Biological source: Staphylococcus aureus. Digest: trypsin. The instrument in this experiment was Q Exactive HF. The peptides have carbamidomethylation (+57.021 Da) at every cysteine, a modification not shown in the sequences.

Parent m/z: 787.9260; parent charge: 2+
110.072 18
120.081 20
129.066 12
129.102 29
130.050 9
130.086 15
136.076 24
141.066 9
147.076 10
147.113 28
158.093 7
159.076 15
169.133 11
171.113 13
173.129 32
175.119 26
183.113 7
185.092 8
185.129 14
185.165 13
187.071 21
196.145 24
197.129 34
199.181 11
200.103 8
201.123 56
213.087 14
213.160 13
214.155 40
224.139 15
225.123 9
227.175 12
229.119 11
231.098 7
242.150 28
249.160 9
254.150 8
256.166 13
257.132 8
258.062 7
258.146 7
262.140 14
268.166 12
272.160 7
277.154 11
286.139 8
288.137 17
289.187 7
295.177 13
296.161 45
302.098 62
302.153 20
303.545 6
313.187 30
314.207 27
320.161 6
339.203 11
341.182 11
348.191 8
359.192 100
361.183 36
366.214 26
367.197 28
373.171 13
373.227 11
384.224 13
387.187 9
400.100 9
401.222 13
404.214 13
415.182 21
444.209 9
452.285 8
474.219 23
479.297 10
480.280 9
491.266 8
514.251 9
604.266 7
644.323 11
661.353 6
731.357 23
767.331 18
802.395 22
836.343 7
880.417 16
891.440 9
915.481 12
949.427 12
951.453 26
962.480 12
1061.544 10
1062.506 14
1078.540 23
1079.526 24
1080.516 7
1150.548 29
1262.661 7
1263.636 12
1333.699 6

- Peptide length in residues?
  Residue count: 15.

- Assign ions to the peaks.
  y1 (147.113), y2 (262.140), y3 (359.192), y4 (474.219), y6 (644.323), y7 (731.357), y8 (802.395), y9 (915.481), y10 (1078.540), y12 (1262.661), y13 (1333.699), b2 (242.150), b3 (313.187), b4 (384.224), y1-18 (129.102), y1-17 (130.086), y3-18 (341.182), b2-18 (224.139), b2-17 (225.123), b3-18 (295.177), b3-17 (296.161), b4-18 (366.214), b4-17 (367.197), b5-18 (479.297), b5-17 (480.280), a2 (214.155), int. LAS-18 (254.150), int. LAA (256.166), int. SGI (258.146), int. LAS (272.160), int. GID (286.139), int. AIY (348.191), int. SGID (373.171), imm. Y (136.076)

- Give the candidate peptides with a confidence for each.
  QLAAIYLASGIDPDK
Confidence in the match: very high
Likely co-fragmented peptide: DADLVILDDDMNVK (2+), giving b2 (187.071), b3 (302.098), b4 (415.182), y4 (491.266), b5 (514.251), y7 (836.343), y8 (949.427), y9 (1062.506)